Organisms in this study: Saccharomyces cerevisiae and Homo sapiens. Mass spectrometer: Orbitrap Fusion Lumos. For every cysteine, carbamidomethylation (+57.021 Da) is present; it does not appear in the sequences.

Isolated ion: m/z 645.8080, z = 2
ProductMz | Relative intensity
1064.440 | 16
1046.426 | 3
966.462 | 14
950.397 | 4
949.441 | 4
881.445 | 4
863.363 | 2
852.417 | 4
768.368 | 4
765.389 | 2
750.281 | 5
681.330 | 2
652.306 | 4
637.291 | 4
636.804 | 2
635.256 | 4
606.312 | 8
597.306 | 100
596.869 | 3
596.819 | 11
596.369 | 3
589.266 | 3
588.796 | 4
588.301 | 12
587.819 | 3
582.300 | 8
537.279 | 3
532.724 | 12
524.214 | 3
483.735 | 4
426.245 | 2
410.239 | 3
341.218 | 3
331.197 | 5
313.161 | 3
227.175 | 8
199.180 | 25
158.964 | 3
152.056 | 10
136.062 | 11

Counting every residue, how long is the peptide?
The peptide has 11 residues.

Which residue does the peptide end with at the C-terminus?
Residue: lysine (K).

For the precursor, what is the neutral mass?
It is 1289.601 Da, since (m/z − 1.00728) × 2 gives that value.

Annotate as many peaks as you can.
a2 199.180, y9 1064.440, y9-H3PO4 966.462, y9^2+ 532.724, parent-H3PO4^2+ 596.819, b2 227.175, y3 331.197, y6 750.281, y9-H3PO4^2+ 483.735, y8 950.397, y5 635.256, y6-H3PO4 652.306, parent-NH3^2+ 637.291, y8-H3PO4 852.417, y10^2+ 589.266, y9-H2O 1046.426, b3 341.218, b4-H2O 410.239, y5-H3PO4 537.279, y9-NH3^2+ 524.214, parent-H2O^2+ 636.804, y7 863.363, y7-H3PO4 765.389

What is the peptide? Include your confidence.
LINSIDHS[Phospho]PSK
Estimated confidence: fairly confident

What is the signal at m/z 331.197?
m/z 331.197 = y3; the last 3 residues (PSK), charge 1+.

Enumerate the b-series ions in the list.
b2 and b3.